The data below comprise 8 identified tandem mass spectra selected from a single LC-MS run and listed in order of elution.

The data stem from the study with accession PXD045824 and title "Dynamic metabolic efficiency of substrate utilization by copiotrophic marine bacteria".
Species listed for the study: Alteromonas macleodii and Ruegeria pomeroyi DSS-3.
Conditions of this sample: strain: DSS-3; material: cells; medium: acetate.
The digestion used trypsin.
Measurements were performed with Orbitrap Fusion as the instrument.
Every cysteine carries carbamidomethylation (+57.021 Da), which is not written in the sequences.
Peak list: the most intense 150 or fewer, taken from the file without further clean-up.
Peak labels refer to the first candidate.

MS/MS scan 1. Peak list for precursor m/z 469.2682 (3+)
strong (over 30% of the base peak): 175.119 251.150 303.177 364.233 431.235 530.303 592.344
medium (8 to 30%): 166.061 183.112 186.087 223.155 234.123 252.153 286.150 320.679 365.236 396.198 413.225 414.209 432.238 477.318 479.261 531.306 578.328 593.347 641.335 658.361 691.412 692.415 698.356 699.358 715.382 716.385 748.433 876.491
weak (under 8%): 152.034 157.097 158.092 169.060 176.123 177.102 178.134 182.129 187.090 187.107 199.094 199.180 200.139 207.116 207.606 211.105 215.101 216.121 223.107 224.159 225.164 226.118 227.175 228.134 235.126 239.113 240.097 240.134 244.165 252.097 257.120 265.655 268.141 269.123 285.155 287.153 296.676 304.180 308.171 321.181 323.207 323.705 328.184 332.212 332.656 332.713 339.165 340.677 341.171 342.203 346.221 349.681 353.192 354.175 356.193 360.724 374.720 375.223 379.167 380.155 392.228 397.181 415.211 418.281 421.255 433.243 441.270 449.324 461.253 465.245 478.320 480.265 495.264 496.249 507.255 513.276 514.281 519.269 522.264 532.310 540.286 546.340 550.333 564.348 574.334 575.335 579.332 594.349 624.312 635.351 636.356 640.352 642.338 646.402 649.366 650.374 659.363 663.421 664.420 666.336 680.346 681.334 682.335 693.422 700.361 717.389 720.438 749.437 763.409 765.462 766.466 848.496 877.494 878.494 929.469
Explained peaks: {"175.119": "y1", "303.177": "y2", "431.235": "y3", "216.121": "y3^2+", "530.303": "y4", "265.655": "y4^2+", "658.361": "y5", "715.382": "y6", "929.469": "y8", "465.245": "y8^2+", "578.328": "y10^2+", "251.150": "b2", "364.233": "b3", "477.318": "b4", "592.344": "b5", "296.676": "b5^2+", "691.412": "b6", "748.433": "b7", "374.720": "b7^2+", "876.491": "b8", "158.092": "y1-NH3", "286.150": "y2-NH3", "413.225": "y3-H2O", "414.209": "y3-NH3", "207.606": "y3-NH3^2+", "513.276": "y4-NH3", "641.335": "y5-NH3", "698.356": "y6-NH3", "349.681": "y6-NH3^2+", "346.221": "b3-H2O", "574.334": "b5-H2O", "223.155": "a2", "449.324": "a4", "564.348": "a5", "663.421": "a6", "720.438": "a7", "848.496": "a8", "157.097": "internal VG", "186.087": "internal GQ", "187.107": "internal DV-CO", "199.180": "internal IL-CO", "200.139": "internal QV-CO", "215.101": "internal DV", "227.175": "internal IL", "228.134": "internal QV", "285.155": "internal VGQ", "328.184": "internal LDV", "342.203": "internal ILD", "356.193": "internal QVQ", "441.270": "internal ILDV", "479.261": "internal HILD", "176.123": "y1 M+1", "187.090": "internal GQ M+1", "224.159": "a2 M+1", "252.153": "b2 M+1", "287.153": "y2-NH3 M+1", "304.180": "y2 M+1", "365.236": "b3 M+1", "375.223": "b7^2+ M+1", "415.211": "y3-NH3 M+1", "432.238": "y3 M+1", "433.243": "y3 M+2", "478.320": "b4 M+1", "480.265": "internal HILD M+1", "514.281": "y4-NH3 M+1", "531.306": "y4 M+1", "532.310": "y4 M+2", "575.335": "b5-H2O M+1", "593.347": "b5 M+1", "594.349": "b5 M+2", "642.338": "y5-NH3 M+1", "659.363": "y5 M+1", "664.420": "a6 M+1", "692.415": "b6 M+1", "693.422": "b6 M+2", "699.358": "y6-NH3 M+1", "700.361": "y6-NH3 M+2", "716.385": "y6 M+1", "717.389": "y6 M+2", "749.437": "b7 M+1", "877.494": "b8 M+1", "878.494": "b8 M+2"}
Call: IHILDVGQVQQR - very strong, 99%
Chemical formula: C61H104N20O18
Theoretical neutral mass: 1404.7837 Da
Protein match: Tol-Pal system protein TolB (tolB, Q5LNU4)
Residues: 231-242

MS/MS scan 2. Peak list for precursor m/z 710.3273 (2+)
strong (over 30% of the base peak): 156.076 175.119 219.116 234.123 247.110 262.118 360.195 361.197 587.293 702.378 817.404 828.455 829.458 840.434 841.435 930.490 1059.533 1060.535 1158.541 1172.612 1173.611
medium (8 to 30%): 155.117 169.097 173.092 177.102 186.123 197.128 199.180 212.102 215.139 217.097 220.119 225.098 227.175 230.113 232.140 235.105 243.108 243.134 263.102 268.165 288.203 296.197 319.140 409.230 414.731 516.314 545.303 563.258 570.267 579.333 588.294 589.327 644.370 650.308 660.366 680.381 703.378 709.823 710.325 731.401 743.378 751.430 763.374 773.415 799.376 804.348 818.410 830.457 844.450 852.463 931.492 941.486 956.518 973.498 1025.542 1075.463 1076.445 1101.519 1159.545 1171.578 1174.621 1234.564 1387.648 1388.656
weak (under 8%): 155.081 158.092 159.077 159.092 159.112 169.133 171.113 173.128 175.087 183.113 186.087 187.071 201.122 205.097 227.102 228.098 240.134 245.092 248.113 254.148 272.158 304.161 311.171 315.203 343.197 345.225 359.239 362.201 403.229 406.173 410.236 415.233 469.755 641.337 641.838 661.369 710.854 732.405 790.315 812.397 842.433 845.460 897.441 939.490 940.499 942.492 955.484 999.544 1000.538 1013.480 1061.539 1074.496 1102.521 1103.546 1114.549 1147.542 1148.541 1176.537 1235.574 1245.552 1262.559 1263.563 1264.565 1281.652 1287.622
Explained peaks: {"175.119": "y1", "587.293": "y4", "743.378": "y6", "840.434": "y7", "941.486": "y8", "1101.519": "y9", "1158.541": "y10", "262.118": "b2", "319.140": "b3", "158.092": "y1-NH3", "570.267": "y4-NH3", "245.092": "b2-NH3", "234.123": "a2", "710.325": "parent^2+", "254.148": "internal PGV", "159.092": "imm. W", "588.294": "y4 M+1", "841.435": "y7 M+1", "842.433": "y7 M+2", "942.492": "y8 M+1", "1102.521": "y9 M+1", "1159.545": "y10 M+1"}
Call: NFGCTPGVPEWR - very strong, 99%
Chemical formula: C63H90N18O18S
Theoretical neutral mass: 1418.6401 Da
Protein match: 3-oxo-tetronate kinase (SPO2561, Q5LQD1)
Residues: 231-242
Apparently also in the isolation window: M(ox)VLELDGEIVER, charge 2, m/z 709.86; its peaks: b2 247.110, y2 304.161, b3 360.195, y3 403.229, y4 516.314, y6 702.378, y7 817.404, y8 930.490, y9 1059.533, y10 1172.612

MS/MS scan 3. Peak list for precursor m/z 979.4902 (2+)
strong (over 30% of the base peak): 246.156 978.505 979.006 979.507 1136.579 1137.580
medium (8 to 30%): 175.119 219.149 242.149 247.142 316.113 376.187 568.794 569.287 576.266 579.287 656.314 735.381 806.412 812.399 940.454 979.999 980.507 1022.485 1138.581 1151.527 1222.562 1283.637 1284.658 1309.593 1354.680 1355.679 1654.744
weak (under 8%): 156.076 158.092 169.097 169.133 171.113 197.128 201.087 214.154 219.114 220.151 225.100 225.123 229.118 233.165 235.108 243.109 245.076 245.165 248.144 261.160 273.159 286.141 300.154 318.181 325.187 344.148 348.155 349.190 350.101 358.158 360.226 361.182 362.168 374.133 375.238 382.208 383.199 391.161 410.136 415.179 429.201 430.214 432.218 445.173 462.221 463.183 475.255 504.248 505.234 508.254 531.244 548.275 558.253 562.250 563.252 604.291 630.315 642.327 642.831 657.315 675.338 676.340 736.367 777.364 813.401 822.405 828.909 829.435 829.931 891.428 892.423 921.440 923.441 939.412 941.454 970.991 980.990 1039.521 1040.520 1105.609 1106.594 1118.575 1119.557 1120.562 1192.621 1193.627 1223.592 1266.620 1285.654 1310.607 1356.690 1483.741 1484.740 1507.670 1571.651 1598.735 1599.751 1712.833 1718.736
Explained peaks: {"175.119": "y1", "246.156": "y2", "361.182": "y3", "432.218": "y4", "569.287": "y5", "656.314": "y6", "812.399": "y8", "940.454": "y9", "1039.521": "y10", "1136.579": "y11", "568.794": "y11^2+", "1283.637": "y12", "642.327": "y12^2+", "1354.680": "y13", "1483.741": "y14", "1598.735": "y15", "247.142": "b2", "360.226": "b3", "475.255": "b4", "604.291": "b5", "675.338": "b6", "822.405": "b7", "1712.833": "b16", "158.092": "y1-NH3", "923.441": "y9-NH3", "462.221": "y9-NH3^2+", "1022.485": "y10-NH3", "1118.575": "y11-H2O", "1119.557": "y11-NH3", "1266.620": "y12-NH3", "921.440": "y17-NH3^2+", "1284.658": "b12-H2O", "219.149": "a2", "970.991": "parent-NH3^2+", "169.133": "internal PV-CO", "197.128": "internal PV", "201.087": "internal EA", "219.114": "internal AF", "225.100": "internal SH", "229.118": "internal LD", "233.165": "internal FL-CO", "245.076": "internal DE", "261.160": "internal FL", "316.113": "internal DEA", "325.187": "internal PVQ", "348.155": "internal EAF", "358.158": "internal LDE", "376.187": "internal FLD", "382.208": "internal PVQG", "463.183": "internal DEAF", "220.151": "a2 M+1", "248.144": "b2 M+1", "642.831": "y12^2+ M+1", "657.315": "y6 M+1", "676.340": "b6 M+1", "813.401": "y8 M+1", "941.454": "y9 M+1", "1040.520": "y10 M+1", "1120.562": "y11-NH3 M+1", "1137.580": "y11 M+1", "1138.581": "y11 M+2", "1285.654": "b12-H2O M+1", "1355.679": "y13 M+1", "1356.690": "y13 M+2", "1599.751": "y15 M+1"}
Call: VFLDEAFPVQGVSHADAR - very strong, 99%
Chemical formula: C88H132N24O27
Theoretical neutral mass: 1956.9694 Da
Protein match: Malate synthase G (glcB, Q5LPK9)
Residues: 171-188
Apparently also in the isolation window: LQFDM(ox)SAETDAGVAFDAR, charge 2, m/z 980.43; its peaks: b2 242.149, b4 504.248, y4 508.254, y5 579.287, y7 735.381, y8 806.412, y11 1151.527, y12 1222.562, y13 1309.593, y15 1571.651, y16 1718.736

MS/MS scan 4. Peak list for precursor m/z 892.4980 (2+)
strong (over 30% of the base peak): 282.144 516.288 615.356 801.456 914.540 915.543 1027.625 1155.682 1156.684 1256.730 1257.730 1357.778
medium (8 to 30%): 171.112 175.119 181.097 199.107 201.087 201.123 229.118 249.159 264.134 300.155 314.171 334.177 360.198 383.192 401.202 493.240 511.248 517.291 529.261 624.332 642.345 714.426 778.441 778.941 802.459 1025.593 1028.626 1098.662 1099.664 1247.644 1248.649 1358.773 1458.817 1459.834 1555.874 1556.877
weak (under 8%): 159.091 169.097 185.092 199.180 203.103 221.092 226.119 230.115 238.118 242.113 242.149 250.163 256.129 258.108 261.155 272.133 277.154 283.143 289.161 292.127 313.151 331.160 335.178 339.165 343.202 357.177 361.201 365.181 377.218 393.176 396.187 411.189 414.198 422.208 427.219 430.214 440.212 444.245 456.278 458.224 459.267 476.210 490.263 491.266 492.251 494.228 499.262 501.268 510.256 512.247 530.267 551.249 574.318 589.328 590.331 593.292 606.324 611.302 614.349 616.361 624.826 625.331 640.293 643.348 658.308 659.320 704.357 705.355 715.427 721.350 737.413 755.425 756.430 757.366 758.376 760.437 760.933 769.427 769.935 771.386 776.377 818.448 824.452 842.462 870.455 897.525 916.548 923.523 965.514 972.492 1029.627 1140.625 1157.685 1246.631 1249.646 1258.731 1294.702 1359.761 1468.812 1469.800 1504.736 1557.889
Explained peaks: {"175.119": "y1", "289.161": "y2", "360.198": "y3", "459.267": "y4", "516.288": "y5", "615.356": "y6", "714.426": "y7", "801.456": "y8", "914.540": "y9", "1027.625": "y10", "1098.662": "y11", "1155.682": "y12", "1256.730": "y13", "1357.778": "y14", "1458.817": "y15", "1555.874": "y16", "778.441": "y16^2+", "229.118": "b2", "427.219": "b4", "757.366": "b8", "870.455": "b9", "272.133": "y2-NH3", "499.262": "y5-NH3", "769.935": "y16-NH3^2+", "510.256": "b5-H2O", "611.302": "b6-H2O", "201.123": "a2", "842.462": "a9", "171.112": "internal VA", "181.097": "internal PT-H2O", "185.092": "internal TT-H2O", "199.107": "internal PT", "203.103": "internal TT", "230.115": "internal TGA", "242.149": "internal GAI", "282.144": "internal PTT-H2O", "300.155": "internal PTT", "331.160": "internal TTGA", "401.202": "internal PTTT", "458.224": "internal PTTTG", "529.261": "internal PTTTGA", "361.201": "y3 M+1", "517.291": "y5 M+1", "530.267": "internal PTTTGA M+1", "616.361": "y6 M+1", "715.427": "y7 M+1", "758.376": "b8 M+1", "778.941": "y16^2+ M+1", "802.459": "y8 M+1", "915.543": "y9 M+1", "916.548": "y9 M+2", "1028.626": "y10 M+1", "1029.627": "y10 M+2", "1099.664": "y11 M+1", "1156.684": "y12 M+1", "1157.685": "y12 M+2", "1257.730": "y13 M+1", "1258.731": "y13 M+2", "1358.773": "y14 M+1", "1556.877": "y16 M+1", "1557.889": "y16 M+2"}
Call: VEPTTTGAIISVVGVANR - very strong, 99%
Chemical formula: C77H134N22O26
Theoretical neutral mass: 1782.9840 Da
Protein match: Lipoprotein, putative (SPO2166, Q5LRG2)
Residues: 81-98

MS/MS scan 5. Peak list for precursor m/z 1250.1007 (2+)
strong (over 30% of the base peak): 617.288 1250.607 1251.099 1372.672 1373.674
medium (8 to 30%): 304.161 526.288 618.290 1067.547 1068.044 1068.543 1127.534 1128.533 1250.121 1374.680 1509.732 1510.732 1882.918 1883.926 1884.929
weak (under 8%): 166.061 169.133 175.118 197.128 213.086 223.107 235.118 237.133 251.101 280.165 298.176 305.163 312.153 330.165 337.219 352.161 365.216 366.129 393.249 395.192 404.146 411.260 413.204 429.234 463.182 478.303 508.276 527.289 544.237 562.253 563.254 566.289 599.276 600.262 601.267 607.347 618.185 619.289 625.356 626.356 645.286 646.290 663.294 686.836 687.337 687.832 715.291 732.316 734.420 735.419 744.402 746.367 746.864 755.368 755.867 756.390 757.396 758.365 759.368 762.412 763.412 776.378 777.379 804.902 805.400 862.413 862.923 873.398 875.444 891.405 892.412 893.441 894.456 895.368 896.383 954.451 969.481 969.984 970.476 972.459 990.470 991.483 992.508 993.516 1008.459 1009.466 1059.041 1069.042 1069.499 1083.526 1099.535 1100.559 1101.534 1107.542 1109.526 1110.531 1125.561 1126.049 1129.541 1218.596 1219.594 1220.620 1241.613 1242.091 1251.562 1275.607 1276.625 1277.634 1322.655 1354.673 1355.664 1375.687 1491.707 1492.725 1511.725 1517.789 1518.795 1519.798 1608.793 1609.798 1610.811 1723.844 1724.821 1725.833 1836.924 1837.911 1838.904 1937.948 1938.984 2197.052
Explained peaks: {"175.118": "y1", "304.161": "y2", "617.288": "y5", "732.316": "y6", "895.368": "y7", "1008.459": "y8", "1218.596": "y10", "1275.607": "y11", "1372.672": "y12", "686.836": "y12^2+", "1509.732": "y13", "755.368": "y13^2+", "1608.793": "y14", "804.902": "y14^2+", "1723.844": "y15", "862.413": "y15^2+", "1836.924": "y16", "1937.948": "y17", "969.481": "y17^2+", "1067.547": "y19^2+", "251.101": "b2", "366.129": "b3", "463.182": "b4", "562.253": "b5", "663.294": "b6", "776.378": "b7", "891.405": "b8", "990.470": "b9", "1127.534": "b10", "746.367": "b14^2+", "1882.918": "b17", "599.276": "y5-H2O", "600.262": "y5-NH3", "715.291": "y6-NH3", "1354.673": "y12-H2O", "1491.707": "y13-H2O", "1059.041": "y19-NH3^2+", "544.237": "b5-H2O", "645.286": "b6-H2O", "758.365": "b7-H2O", "873.398": "b8-H2O", "972.459": "b9-H2O", "1109.526": "b10-H2O", "875.444": "b16-H2O^2+", "223.107": "a2", "1099.535": "a10", "169.133": "internal PV-CO", "197.128": "internal PV", "213.086": "internal DP", "235.118": "internal HP", "237.133": "internal VH", "280.165": "internal PVT-H2O", "298.176": "internal PVT", "312.153": "internal DPV", "330.165": "internal TID", "352.161": "internal DVH", "365.216": "internal PGPL", "411.260": "internal PVTI", "413.204": "internal DPVT", "429.234": "internal VTID", "478.303": "internal PGPLL", "526.288": "internal PVTID", "625.356": "internal PVTIDV", "305.163": "y2 M+1", "527.289": "internal PVTID M+1", "563.254": "b5 M+1", "601.267": "y5-NH3 M+1", "618.290": "y5 M+1", "619.289": "y5 M+2", "626.356": "internal PVTIDV M+1", "646.290": "b6-H2O M+1", "687.337": "y12^2+ M+1", "746.864": "b14^2+ M+1", "755.867": "y13^2+ M+1", "759.368": "b7-H2O M+1", "777.379": "b7 M+1", "805.400": "y14^2+ M+1", "892.412": "b8 M+1", "1009.466": "y8 M+1", "1068.044": "y19^2+ M+1", "1068.543": "y19^2+ M+2", "1069.042": "y19^2+ M+3", "1128.533": "b10 M+1", "1129.541": "b10 M+2", "1219.594": "y10 M+1", "1373.674": "y12 M+1", "1374.680": "y12 M+2", "1375.687": "y12 M+3", "1510.732": "y13 M+1", "1511.725": "y13 M+2", "1609.798": "y14 M+1", "1610.811": "y14 M+2", "1883.926": "b17 M+1", "1884.929": "b17 M+2"}
Call: SYDPVTIDVHPGPLLYDPSEER - very strong, 99%
Chemical formula: C112H167N27O38
Theoretical neutral mass: 2498.1965 Da
Protein match: BNR/Asp-box repeat domain protein (SPO2210, Q5LRB9)
Residues: 22-43

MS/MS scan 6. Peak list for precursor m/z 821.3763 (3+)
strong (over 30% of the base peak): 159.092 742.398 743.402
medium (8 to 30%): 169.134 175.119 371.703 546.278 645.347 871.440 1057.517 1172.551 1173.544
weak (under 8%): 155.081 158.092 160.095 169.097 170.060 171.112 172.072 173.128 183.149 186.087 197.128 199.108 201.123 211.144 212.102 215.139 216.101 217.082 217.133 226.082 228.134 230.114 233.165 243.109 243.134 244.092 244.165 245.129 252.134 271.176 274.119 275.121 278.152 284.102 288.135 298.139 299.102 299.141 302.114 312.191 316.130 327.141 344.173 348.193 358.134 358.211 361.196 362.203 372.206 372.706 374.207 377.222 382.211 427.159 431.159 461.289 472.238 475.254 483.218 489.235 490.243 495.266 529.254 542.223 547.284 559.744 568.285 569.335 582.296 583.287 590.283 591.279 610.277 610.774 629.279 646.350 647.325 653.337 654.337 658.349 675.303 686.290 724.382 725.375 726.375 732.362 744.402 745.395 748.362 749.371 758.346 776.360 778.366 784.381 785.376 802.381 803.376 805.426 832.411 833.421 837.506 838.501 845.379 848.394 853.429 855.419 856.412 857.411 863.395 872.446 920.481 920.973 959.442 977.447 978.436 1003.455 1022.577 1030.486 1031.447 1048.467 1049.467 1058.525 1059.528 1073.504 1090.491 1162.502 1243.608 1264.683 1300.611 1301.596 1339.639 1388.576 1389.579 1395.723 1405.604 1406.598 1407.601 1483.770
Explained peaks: {"175.119": "y1", "361.196": "y2", "245.129": "y3^2+", "546.278": "y4", "645.347": "y5", "742.398": "y6", "371.703": "y6^2+", "871.440": "y7", "1057.517": "y8", "529.254": "y8^2+", "1172.551": "y9", "1300.611": "y11", "199.108": "b2", "312.191": "b3", "475.254": "b4", "590.283": "b5", "776.360": "b6", "863.395": "b7", "977.447": "b8", "1048.467": "b9", "1162.502": "b10", "1405.604": "b13", "158.092": "y1-NH3", "344.173": "y2-NH3", "472.238": "y3-NH3", "725.375": "y6-NH3", "853.429": "y7-H2O", "758.346": "b6-H2O", "845.379": "b7-H2O", "959.442": "b8-H2O", "1031.447": "b9-NH3", "1388.576": "b13-NH3", "171.112": "a2", "748.362": "a6", "169.134": "internal PV-CO", "172.072": "internal NG", "183.149": "internal PI-CO", "186.087": "internal NA", "197.128": "internal PV", "211.144": "internal PI", "243.109": "internal ANG", "244.092": "internal GAD", "274.119": "internal WS", "288.135": "internal WE-CO", "302.114": "internal DW", "316.130": "internal WE", "358.134": "internal NGAD", "374.207": "internal PIY", "382.211": "internal PVGQ", "431.159": "internal DWE", "489.235": "internal PIYD", "568.285": "internal PVGQW", "159.092": "imm. W", "160.095": "imm. W M+1", "275.121": "internal WS M+1", "362.203": "y2 M+1", "372.206": "y6^2+ M+1", "372.706": "y6^2+ M+2", "547.284": "y4 M+1", "646.350": "y5 M+1", "726.375": "y6-NH3 M+1", "743.402": "y6 M+1", "744.402": "y6 M+2", "749.371": "a6 M+1", "872.446": "y7 M+1", "1049.467": "b9 M+1", "1058.525": "y8 M+1", "1059.528": "y8 M+2", "1173.544": "y9 M+1", "1389.579": "b13-NH3 M+1", "1406.598": "b13 M+1", "1407.601": "b13 M+2"}
Call: TPIYDWSNANGADWEPVGQWR - very strong, 99%
Chemical formula: C112H152N30O34
Theoretical neutral mass: 2461.1087 Da
Protein match: Sarcosine oxidase, alpha subunit family (SPO2345, Q5LQY7)
Residues: 619-639
Apparently also in the isolation window: IELSSTTQTEINQPFISMGANGQPLHLVMK, charge 4, m/z 821.92; its peaks: b2 243.134, y2 278.152, y3 377.222, y7 837.506, y9 1022.577, y12 1264.683, y13 1395.723

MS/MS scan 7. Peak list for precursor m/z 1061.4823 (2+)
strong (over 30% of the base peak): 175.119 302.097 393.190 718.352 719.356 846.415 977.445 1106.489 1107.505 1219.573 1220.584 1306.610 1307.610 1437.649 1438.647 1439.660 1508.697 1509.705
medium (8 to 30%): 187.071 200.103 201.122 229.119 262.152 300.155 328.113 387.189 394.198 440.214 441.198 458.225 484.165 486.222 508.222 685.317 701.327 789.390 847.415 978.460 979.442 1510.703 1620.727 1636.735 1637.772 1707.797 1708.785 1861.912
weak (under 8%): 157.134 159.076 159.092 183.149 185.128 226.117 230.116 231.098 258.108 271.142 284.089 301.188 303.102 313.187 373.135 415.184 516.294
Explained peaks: {"175.119": "y1", "262.152": "y2", "393.190": "y3", "508.222": "y4", "718.352": "y6", "789.390": "y7", "846.415": "y8", "977.445": "y9", "1106.489": "y10", "1219.573": "y11", "1306.610": "y12", "1437.649": "y13", "1508.697": "y14", "1636.735": "y15", "1707.797": "y16", "187.071": "b2", "302.097": "b3", "415.184": "b4", "486.222": "b5", "685.317": "b7", "701.327": "y6-NH3", "284.089": "b3-H2O", "159.076": "a2", "387.189": "a4", "458.225": "a5", "157.134": "internal LA-CO", "185.128": "internal LA", "200.103": "internal AQ", "201.122": "internal SL", "226.117": "internal GAP", "229.119": "internal DL", "271.142": "internal AQA", "300.155": "internal DLA", "313.187": "internal LAQ", "303.102": "b3 M+1", "719.356": "y6 M+1", "847.415": "y8 M+1", "1220.584": "y11 M+1", "1307.610": "y12 M+1", "1438.647": "y13 M+1", "1439.660": "y13 M+2", "1509.705": "y14 M+1", "1510.703": "y14 M+2", "1708.785": "y16 M+1"}
Call: GEDLAQAMSLEMGAPIDMSR - very strong, 99%
Chemical formula: C86H144N24O32S3
Theoretical neutral mass: 2120.9541 Da
Protein match: Aldehyde dehydrogenase family protein (SPO3382, Q5LN30)
Residues: 81-100

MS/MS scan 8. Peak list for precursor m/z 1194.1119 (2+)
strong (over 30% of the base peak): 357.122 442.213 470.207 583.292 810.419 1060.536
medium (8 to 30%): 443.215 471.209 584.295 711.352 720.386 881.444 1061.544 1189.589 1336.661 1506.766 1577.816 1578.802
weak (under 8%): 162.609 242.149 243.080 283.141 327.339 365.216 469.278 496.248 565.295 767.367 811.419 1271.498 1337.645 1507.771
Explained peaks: {"365.216": "y3", "565.295": "y5", "1060.536": "y10", "1189.589": "y11", "1336.661": "y12", "1506.766": "y14", "1577.816": "y15", "243.080": "b2", "357.122": "b3", "470.207": "b4", "583.292": "b5", "711.352": "b6", "810.419": "b7", "881.444": "b8", "442.213": "a4", "242.149": "internal LQ", "283.141": "internal PGQ", "469.278": "internal NILQ", "443.215": "a4 M+1", "471.209": "b4 M+1", "584.295": "b5 M+1", "811.419": "b7 M+1", "1061.544": "y10 M+1", "1507.771": "y14 M+1"}
Call: (pyro)-QMNILQVAGLFEPGQNVAEAFK - strong, 90%
Chemical formula: C108H167N27O32S
Theoretical neutral mass: 2386.1991 Da
Protein match: Na(+)-translocating NADH-quinone reductase subunit C (nqrC, Q5LLI9)
Residues: 59-80